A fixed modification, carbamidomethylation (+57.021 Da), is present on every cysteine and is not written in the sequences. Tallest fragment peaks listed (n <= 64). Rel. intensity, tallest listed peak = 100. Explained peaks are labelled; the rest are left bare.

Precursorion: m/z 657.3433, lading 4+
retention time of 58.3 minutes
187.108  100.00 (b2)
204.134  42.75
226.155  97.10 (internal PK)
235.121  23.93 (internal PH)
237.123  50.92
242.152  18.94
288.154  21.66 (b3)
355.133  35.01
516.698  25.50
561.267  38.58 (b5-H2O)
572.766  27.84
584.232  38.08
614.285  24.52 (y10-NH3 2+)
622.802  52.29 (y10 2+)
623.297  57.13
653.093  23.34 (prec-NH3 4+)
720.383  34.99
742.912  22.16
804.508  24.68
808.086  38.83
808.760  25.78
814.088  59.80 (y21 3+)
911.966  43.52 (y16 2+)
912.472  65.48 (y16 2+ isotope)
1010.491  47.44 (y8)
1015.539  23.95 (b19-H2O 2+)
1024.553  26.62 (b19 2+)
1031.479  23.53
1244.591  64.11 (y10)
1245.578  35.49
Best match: SVTYQPKPVTPALPHTTTQW[+15.9949]TEK
Chance of being right: 35%

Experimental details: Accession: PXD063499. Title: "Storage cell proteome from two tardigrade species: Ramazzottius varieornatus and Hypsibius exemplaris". Species in the dataset: Ramazzottius varieornatus and Hypsibius exemplaris. Sample details: material: storage cells; treatment: starved 48 h. Enzymatic digestion was performed using trypsin. Recorded with HCD fragmentation (instrument: Orbitrap Exploris 480).